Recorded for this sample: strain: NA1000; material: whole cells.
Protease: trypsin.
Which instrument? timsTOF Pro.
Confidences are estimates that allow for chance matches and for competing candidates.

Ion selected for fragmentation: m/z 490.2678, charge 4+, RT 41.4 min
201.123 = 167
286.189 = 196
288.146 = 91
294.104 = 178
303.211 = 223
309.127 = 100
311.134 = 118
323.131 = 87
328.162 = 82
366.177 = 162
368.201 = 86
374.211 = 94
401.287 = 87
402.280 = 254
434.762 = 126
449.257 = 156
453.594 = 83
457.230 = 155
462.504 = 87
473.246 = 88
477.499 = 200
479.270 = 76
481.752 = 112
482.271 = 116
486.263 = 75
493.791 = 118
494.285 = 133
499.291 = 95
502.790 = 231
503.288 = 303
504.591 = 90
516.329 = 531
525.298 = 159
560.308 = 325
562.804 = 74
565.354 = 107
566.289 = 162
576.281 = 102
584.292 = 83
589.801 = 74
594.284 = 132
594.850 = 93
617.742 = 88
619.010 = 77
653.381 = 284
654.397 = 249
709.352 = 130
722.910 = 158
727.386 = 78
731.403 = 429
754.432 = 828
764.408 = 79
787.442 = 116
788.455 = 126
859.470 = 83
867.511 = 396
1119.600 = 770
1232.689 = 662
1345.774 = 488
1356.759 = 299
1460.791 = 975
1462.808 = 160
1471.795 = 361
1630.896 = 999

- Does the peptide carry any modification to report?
  Negative.

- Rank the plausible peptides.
    NNVGLDLLDHLTHNVKR (confidence 0.99)

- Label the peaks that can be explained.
  286.19: y2-NH3
303.21: y2
311.13: b3-NH3
328.16: b3
366.18: int LDH
402.28: y3
449.26: y11 3+
457.23: int DLLD
479.27: int HNVK
493.79: y8-H2O 2+
494.29: y8-NH3 2+
499.29: y4-NH3
502.79: y8 2+
516.33: y4
525.30: y13 3+
560.31: y9 2+
653.38: y5
709.35: b7-NH3
754.43: y6
787.44: y13 2+
867.51: y7
1119.60: y9
1232.69: y10
1345.77: y11
1460.79: y12
1630.90: y14

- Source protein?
  4-hydroxyphenylpyruvate dioxygenase (CCNA_02616, A0A0H3CB33), residues 155 to 171.

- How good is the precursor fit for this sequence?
  We calculate m/z 490.2696, so the error is -3.7 ppm.